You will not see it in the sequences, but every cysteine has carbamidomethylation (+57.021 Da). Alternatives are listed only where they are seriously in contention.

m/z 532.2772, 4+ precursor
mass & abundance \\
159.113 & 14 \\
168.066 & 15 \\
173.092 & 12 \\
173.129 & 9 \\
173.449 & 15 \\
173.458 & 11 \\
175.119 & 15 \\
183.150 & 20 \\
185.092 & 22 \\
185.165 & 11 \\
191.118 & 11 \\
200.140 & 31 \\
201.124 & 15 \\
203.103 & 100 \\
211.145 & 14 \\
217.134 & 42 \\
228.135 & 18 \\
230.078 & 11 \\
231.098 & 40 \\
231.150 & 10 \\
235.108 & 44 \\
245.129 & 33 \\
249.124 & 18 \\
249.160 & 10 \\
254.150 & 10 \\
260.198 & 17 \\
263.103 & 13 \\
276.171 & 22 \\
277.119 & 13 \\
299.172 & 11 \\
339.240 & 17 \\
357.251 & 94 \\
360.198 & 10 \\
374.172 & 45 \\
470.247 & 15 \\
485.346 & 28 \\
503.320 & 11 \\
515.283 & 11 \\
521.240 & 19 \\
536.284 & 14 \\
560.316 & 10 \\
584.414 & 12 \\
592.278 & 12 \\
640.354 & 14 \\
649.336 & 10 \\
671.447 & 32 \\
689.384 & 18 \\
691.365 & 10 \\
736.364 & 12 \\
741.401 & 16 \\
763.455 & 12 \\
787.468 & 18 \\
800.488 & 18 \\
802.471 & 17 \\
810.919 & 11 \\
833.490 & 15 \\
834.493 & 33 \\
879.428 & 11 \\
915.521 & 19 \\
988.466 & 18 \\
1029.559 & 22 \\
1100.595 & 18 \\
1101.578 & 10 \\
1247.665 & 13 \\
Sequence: TEFKPFEFANDESVKPIK 99%
Modifications: none
Formula: C99H148N22O30
Monoisotopic mass: 2125.0732 Da
Precursor error: +3.1 ppm
Explained intensity: 43%
Backbone bonds with an ion: 12 of 17
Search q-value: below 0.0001
Protein: Uncharacterized protein (HMPREF0397_0245, D5RAL0)
Location: 154-171
Assignments:
260.20 → y2
357.25 → y3
485.35 → y4
584.41 → y5
671.45 → y6
800.49 → y7
915.52 → y8
1029.56 → y9
515.28 → y9²⁺
1100.60 → y10
1247.67 → y11
810.92 → y14²⁺
231.10 → b2
879.43 → b7
339.24 → y3-H2O
203.10 → a2
374.17 → PFE internal
521.24 → PFEF internal
592.28 → PFEFA internal

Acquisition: organism=Fusobacterium nucleatum subsp. nucleatum ATCC 23726. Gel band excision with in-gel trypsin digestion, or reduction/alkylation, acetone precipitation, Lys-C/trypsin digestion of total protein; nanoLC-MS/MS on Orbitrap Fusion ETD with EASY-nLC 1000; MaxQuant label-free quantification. Conditions of this sample: strain: ATCC 23726; material: cells; genome: NZ_CP028109.1. Proteolysis was carried out with trypsin. Peptides were fragmented with HCD and the spectra were recorded on Orbitrap Fusion.